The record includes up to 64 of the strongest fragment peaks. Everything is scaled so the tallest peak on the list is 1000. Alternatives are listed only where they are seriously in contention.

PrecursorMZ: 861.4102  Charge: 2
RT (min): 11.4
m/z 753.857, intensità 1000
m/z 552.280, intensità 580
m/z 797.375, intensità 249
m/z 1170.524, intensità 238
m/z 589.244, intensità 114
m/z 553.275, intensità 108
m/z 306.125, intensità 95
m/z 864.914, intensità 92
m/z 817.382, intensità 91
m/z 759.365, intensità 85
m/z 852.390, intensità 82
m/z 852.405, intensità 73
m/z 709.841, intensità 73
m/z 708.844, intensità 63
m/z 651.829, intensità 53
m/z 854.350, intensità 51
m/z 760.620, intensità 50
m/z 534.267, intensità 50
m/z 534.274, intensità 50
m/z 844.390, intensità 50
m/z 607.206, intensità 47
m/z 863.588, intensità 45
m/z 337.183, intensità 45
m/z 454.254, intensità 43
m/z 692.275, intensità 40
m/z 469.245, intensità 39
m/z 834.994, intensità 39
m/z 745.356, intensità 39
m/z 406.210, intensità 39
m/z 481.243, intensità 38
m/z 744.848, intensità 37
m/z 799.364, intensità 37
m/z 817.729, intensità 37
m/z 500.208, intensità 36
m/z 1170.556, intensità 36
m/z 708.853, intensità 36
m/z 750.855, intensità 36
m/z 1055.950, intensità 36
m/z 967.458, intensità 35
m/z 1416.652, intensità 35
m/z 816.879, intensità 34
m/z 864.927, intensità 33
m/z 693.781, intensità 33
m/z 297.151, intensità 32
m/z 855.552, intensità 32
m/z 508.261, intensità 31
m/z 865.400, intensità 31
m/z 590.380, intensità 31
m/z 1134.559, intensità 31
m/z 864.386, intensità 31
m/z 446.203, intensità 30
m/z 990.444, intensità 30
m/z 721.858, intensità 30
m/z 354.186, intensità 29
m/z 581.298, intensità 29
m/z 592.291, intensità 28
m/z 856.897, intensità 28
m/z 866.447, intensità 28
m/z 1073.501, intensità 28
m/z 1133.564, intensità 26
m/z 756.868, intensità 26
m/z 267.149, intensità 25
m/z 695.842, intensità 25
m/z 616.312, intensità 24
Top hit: GASPPAAPGPKDSPGETDA
Match probability: 90%
Could also be: -
PTMs: none
Explained intensity: 61%
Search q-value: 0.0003
Organism: Mus musculus
Precursor neutral mass: 1720.806 Da
Order taken from the database: G1-A2, P4-A6, P8-S13, P14-E16
Fragment matches: 306.125 -> y3, 589.244 -> y6, 1170.524 -> y12, 753.857 -> y16²⁺, 797.375 -> y17²⁺, 481.243 -> b6, 552.280 -> b7, 1133.564 -> b13, 1416.652 -> b16, 708.844 -> b16²⁺, 759.365 -> b17²⁺, 816.879 -> b18²⁺, 500.208 -> y10-NH3²⁺, 744.848 -> y16-H2O²⁺, 745.356 -> y16-NH3²⁺, 534.267 -> b7-H2O, 750.855 -> b17-NH3²⁺, 852.390 -> prec-H2O²⁺, 1134.559 -> b13+i

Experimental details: Organism of origin: Mus musculus. Sample details: material: hippocampus; extract: endogenous peptide extract. No protease digestion was performed before the peptides were measured. Spectra were acquired on timsTOF HT.